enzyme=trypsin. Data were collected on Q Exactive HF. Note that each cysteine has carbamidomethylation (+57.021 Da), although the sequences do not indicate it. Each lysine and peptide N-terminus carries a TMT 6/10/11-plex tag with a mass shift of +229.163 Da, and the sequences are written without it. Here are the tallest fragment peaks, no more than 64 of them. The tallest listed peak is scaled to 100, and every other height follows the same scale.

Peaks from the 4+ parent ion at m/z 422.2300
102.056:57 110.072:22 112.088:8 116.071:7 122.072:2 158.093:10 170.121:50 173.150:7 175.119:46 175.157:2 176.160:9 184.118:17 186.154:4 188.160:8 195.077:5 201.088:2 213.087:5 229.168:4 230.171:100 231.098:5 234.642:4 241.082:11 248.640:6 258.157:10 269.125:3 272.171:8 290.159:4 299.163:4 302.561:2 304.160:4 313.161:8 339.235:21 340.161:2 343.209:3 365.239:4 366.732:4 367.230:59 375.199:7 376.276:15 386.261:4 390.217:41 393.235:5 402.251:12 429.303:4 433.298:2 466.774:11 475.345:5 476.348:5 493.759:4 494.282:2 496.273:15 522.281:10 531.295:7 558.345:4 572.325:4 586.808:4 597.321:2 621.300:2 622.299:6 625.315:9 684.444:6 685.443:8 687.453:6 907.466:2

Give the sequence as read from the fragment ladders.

The precursor at m/z 422.2300 with charge 4+ has a neutral mass of 1684.891 Da.

y series read C-terminus first; origin at water plus a proton (19.018):
y1 175.119: +156.101 = R
y2 304.160: +129.041 = E
y3 375.199: +71.039 = A
From the last y ion to the whole peptide (MH+): 1310.70 = a gap, left open

The b ions, taken from the N-terminus, build up from a proton (1.007):
b1 367.230: +366.223 = H with the terminal +229.16
b2 496.273: +129.043 = E
b3 625.315: +129.042 = E

Joining the ladders at b 625.315 and y 375.199: 686.39 = a gap, left open

Putting the steps together: HEE(686.39 Da)AER. This is not a full sequence.

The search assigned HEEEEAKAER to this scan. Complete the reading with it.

686.39 Da is EEAK[TMT6plex], whose residues add up to 686.380.
The peptide's calculated mass is 1684.879 Da.

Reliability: very strong, 99%
Assigned peaks: cleaved tag 230.171; b1 367.230; E immonium 102.056; y1 175.119; H immonium 110.072; a1 339.235; b1^2 184.118; b2 496.273; y5^2 402.251; y6^2 466.774; y1-NH3 158.093; b3 625.315; b3^2 313.161; R-NH3 immonium 112.088; y3 375.199; y7^2 531.295; b2^2 248.640; y8-H2O^2 586.808; y4^2 366.732; y2 304.160; EAK internal 558.345; a3 597.321